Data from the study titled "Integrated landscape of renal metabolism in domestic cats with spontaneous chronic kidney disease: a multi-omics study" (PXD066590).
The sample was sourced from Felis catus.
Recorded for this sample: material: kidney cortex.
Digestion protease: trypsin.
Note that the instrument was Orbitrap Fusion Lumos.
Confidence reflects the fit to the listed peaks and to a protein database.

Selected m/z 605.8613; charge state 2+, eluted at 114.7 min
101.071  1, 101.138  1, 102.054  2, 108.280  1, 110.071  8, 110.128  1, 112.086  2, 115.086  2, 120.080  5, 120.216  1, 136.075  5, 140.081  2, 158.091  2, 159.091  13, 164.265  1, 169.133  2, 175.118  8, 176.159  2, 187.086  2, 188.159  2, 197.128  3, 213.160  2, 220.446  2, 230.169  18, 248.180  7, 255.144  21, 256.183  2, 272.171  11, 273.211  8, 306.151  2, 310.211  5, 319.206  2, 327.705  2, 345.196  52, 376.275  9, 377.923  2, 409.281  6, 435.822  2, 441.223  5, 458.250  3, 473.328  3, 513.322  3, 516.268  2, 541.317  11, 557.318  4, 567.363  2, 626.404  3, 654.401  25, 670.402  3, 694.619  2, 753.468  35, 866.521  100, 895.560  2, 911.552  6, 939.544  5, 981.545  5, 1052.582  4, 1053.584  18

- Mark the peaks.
  y1 at 175.12 | y2 at 272.17 | y3 at 458.25 | y4 at 557.32 | y5 at 670.40 | y7 at 866.52 | b1 at 345.20 | b3 at 541.32 | b4 at 654.40 | b5 at 753.47 | b6 at 939.54 | y1-NH3 at 158.09 | y2-NH3 at 255.14 | y3-NH3 at 441.22 | a3 at 513.32 | a4 at 626.40 | a6 at 911.55 | int PV-CO at 169.13 | int PV at 197.13 | int VI at 213.16 | int PVI at 310.21 | int PVIV at 409.28 | imm. R-NH3 at 112.09 | imm. W at 159.09 | whole tag at 230.17

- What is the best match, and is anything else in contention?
  (+229.16)-DPVIVWPR
Confidence: near certain, 99%
Competing matches: none in contention